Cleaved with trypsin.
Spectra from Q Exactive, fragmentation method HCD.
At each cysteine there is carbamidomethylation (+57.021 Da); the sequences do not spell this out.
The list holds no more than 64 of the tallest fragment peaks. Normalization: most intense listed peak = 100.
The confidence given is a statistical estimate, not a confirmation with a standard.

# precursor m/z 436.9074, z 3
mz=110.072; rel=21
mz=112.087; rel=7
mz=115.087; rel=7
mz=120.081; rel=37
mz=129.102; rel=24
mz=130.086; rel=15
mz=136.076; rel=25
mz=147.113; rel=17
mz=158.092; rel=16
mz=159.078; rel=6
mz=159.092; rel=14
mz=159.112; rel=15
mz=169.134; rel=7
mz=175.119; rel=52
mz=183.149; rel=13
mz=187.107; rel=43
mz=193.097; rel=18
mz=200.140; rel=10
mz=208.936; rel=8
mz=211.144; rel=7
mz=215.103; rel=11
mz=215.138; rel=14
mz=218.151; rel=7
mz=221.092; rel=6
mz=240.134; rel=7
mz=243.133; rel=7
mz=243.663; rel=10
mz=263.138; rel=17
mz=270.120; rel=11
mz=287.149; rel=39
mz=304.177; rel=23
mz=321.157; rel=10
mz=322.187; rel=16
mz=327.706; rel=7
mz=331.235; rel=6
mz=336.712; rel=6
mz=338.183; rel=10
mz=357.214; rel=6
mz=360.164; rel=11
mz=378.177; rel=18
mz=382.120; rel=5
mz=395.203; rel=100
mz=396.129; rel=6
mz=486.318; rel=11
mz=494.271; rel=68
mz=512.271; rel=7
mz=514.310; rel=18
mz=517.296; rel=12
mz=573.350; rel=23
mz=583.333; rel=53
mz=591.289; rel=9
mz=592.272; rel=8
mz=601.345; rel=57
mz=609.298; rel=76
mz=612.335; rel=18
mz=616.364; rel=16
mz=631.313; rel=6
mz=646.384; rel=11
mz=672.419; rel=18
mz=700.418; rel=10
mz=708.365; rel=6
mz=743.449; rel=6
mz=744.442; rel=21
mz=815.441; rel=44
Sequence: FRPLSVDVGYR (confidence 99%)
PTMs: none
Molecular formula: C60H93N17O16
Theoretical neutral mass: 1307.6986 Da
Mass error: +1.3 ppm
Observed mass: 1307.700 Da
Stretches of unproven order: F1-R2, P3-L4
What each peak is: 395.20 = y3; 609.30 = y5; 494.27 = y4; 601.35 = b5; 583.33 = b5-H2O; 175.12 = y1; 815.44 = b7; 187.11 = int. SV; 287.15 = b2-NH3; 120.08 = Imm-F; 136.08 = Imm-Y; 573.35 = a5; 304.18 = b2; 193.10 = int. GY-CO; 672.42 = a6; 514.31 = b4; 378.18 = y3-NH3; 158.09 = y1-NH3; 159.11 = int. SV-CO; 183.15 = int. PL-CO; 486.32 = a4; 215.10 = int. VD; 321.16 = y2-NH3; 338.18 = y2; 700.42 = b6; 591.29 = y5-H2O; 592.27 = y5-NH3; 211.14 = int. PL; 112.09 = Imm-R-NH3; 512.27 = int. PLSVD; 708.37 = y6; 221.09 = int. GY